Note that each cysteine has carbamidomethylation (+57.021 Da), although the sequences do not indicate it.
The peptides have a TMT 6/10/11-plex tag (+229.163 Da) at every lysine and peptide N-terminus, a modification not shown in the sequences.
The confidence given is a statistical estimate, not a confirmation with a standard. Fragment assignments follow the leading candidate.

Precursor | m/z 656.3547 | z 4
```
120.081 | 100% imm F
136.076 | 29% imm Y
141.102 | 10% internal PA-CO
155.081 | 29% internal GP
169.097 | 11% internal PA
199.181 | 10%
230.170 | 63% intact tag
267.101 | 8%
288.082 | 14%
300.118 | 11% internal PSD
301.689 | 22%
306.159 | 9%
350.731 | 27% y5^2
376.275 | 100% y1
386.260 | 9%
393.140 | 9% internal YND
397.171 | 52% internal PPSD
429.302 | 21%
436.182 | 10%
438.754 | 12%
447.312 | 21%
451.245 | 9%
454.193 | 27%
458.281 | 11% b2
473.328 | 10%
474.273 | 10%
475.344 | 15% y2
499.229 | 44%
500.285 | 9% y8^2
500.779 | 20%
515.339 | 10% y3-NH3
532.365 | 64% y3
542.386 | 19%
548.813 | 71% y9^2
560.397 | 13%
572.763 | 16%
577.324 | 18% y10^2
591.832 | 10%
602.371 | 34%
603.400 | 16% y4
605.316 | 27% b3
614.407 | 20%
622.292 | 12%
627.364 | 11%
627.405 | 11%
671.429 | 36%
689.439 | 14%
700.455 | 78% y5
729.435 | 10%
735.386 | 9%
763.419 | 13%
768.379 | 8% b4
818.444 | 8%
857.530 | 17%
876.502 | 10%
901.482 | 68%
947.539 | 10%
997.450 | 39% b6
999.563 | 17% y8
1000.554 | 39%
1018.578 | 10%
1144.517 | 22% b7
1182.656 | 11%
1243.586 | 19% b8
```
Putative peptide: EVM[Oxidation]YNDFVIIGPPSDPAGVK - 99%
Modifications: oxidation on M3
Elemental formula: C114[13C]8H190N24[15N]2O35S
Precursor error: +3.1 ppm
Share of listed intensity explained: 57%
Backbone bonds with an ion: 14 of 19
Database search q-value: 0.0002
Protein match: Tungsten ABC transporter substrate-binding protein (DQK91_04890, A0A6P1ZKL6)
Position in protein: 101-120
Species: Oceanidesulfovibrio marinus
Neutral mass: 2621.390 Da
Residues whose order the peaks leave open: E1-V2, N5-D6, P13-D15
Probably mixed in: IQEYLAAMDTPEK (3+, m/z 656.36): y3 602.371, b4 763.419, y5 818.444, b5 876.502, b6 947.539, b7 1018.578

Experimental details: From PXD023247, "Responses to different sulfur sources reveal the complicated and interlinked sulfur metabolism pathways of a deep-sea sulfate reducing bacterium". The sample originates from Oceanidesulfovibrio marinus. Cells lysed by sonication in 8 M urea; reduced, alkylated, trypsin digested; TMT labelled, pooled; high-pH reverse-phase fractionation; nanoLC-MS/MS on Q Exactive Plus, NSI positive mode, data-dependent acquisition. Conditions of this sample: run type: fraction series; strain: CS1; material: cells. Proteolysis: trypsin. Acquisition details: instrument Q Exactive Plus, fragmentation HCD.